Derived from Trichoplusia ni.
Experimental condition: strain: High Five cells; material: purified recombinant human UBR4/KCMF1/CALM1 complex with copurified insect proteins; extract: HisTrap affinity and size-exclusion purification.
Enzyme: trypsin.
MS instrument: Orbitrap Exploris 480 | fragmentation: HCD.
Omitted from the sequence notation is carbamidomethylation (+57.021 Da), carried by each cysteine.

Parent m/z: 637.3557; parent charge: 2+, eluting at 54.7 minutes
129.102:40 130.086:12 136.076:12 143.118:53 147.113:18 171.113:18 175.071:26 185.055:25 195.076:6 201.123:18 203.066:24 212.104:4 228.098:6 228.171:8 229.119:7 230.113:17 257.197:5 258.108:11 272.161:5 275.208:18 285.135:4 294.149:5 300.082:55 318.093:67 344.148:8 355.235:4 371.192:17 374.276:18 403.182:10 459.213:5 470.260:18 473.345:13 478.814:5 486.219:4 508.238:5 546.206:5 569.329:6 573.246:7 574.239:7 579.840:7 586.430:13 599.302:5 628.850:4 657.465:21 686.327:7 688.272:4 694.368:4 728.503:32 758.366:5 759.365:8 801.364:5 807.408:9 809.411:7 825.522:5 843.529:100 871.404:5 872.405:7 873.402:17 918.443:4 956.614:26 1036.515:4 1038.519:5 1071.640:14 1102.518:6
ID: DSDIDAALVVKK
Assignment confidence: confident
Modified residues: none | Molecular formula: C55H96N14O20 | Theoretical neutral mass: 1272.6925 Da | Error: +3.4 ppm | Intensity explained: 69% | Bond coverage: 11 of 11 | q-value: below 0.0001 | Protein match: Eukaryotic translation initiation factor 3 subunit C (LOC113503061, A0A7E5WK01) | Position in protein: 300-311 | Protein's organism: Trichoplusia ni | Precursor neutral mass: 1272.697 Da | Stretches of unproven order: none
Fragment assignments:
129.102 40 y1-H2O
130.086 12 y1-NH3
136.076 12 ?
143.118 53 ?
147.113 18 y1
171.113 18 ?
175.071 26 a2
185.055 25 b2-H2O
195.076 6 ?
201.123 18 DI-CO internal
203.066 24 b2
212.104 4 ?
228.098 6 ?
228.171 8 VK internal
229.119 7 DI internal
230.113 17 ?
257.197 5 y2-H2O
258.108 11 DAA internal
272.161 5 ?
275.208 18 y2
285.135 4 ?
294.149 5 ?
300.082 55 b3-H2O
318.093 67 b3
344.148 8 DID internal
355.235 4 AALV internal
371.192 17 IDAA internal
374.276 18 y3
403.182 10 ?
459.213 5 ?
470.260 18 ?
473.345 13 y4
478.814 5 y9^2
486.219 4 ?
508.238 5 ?
546.206 5 b5
569.329 6 ?
573.246 7 ?
574.239 7 ?
579.840 7 y11^2
586.430 13 y5
599.302 5 ?
628.850 4 ?
657.465 21 y6
686.327 7 ?
688.272 4 b7
694.368 4 ?
728.503 32 y7
758.366 5 ?
759.365 8 ?
801.364 5 b8
807.408 9 ?
809.411 7 ?
825.522 5 y8-H2O
843.529 100 y8
871.404 5 ?
872.405 7 ?
873.402 17 ?
918.443 4 ?
956.614 26 y9
1036.515 4 ?
1038.519 5 ?
1071.640 14 y10
1102.518 6 ?